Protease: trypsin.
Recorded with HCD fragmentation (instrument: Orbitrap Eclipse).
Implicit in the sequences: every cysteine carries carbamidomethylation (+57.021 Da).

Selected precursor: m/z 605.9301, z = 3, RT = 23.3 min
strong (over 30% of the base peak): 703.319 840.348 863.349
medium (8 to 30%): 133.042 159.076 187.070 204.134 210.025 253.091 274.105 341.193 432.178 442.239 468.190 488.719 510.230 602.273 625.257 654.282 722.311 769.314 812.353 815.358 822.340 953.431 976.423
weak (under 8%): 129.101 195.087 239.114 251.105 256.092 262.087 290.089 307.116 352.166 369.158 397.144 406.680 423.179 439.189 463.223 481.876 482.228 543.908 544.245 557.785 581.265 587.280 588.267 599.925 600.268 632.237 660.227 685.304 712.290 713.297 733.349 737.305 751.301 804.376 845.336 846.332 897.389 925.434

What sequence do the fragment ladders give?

For precursor m/z 605.9301 and charge 3+: neutral mass 1814.768 Da.

For the y series, read from the C-terminus and start from water plus a proton (19.018):
y2 204.134: +185.116 = possibly G + K (order not shown)
y3 341.193: +137.059 = H
y4 442.239: +101.046 = T
y5 602.273: +160.034 = C(+57.02)
y6 703.319: +101.046 = T
y7 863.349: +160.030 = C(+57.02)
y8 976.423: +113.074 = L/I
From: last y ion; to: whole peptide (MH+); difference: 839.35 = unidentified residues

The b series goes from the N-terminus, and its starting value is a proton (1.007):
b? 187.070: +186.063 = possibly W, or A + D, or E + G (order not shown)
b? 274.105: +87.035 = S
b? 510.230: +236.125 = possibly H + V (order not shown)
b? 625.257: +115.027 = D
b? 712.290: +87.033 = S
b? 769.314: +57.024 = G
b? 840.348: +71.034 = A
b? 953.431: +113.083 = L/I

Reading, N- to C-terminus: <gap 186.063>S<gap 236.125>DSGALCTCTH<gap 185.116> (unresolved stretches are given as masses). Mass does not tell L from I, so L stands for either.

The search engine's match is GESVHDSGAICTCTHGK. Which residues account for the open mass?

Gap 186.063 -> GE (186.064)
Gap 236.125 -> VH (236.127)
Gap 185.116 -> GK (185.116)
Its calculated mass is 1814.768 Da, and the precursor gives 1814.768.

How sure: 99%
Annotated peaks: 129.10 y1-H2O, 133.04 imm(C(cam)), 159.08 a2, 187.07 b2, 195.09 internal HG, 204.13 y2, 239.11 internal TH, 253.09 internal HD, 256.09 b3-H2O, 262.09 internal CT, 274.11 b3, 341.19 y3, 352.17 y6(2+), 397.14 internal HDSG, 423.18 y7-H2O(2+), 432.18 y7(2+), 442.24 y4, 488.72 y8(2+), 510.23 b5, 543.91 y15(3+), 544.25 y15(3+) M+1, 599.93 precursor-H2O(3+), 602.27 y5, 625.26 b6, 685.30 y6-H2O, 703.32 y6, 712.29 b7, 713.30 y13-H2O(2+), 722.31 y13(2+), 751.30 b8-H2O, 769.31 b8, 812.35 a9, 815.36 y15(2+), 822.34 b9-H2O, 840.35 b9, 845.34 y7-H2O, 846.33 y7-NH3, 863.35 y7, 925.43 a10, 953.43 b10, 976.42 y8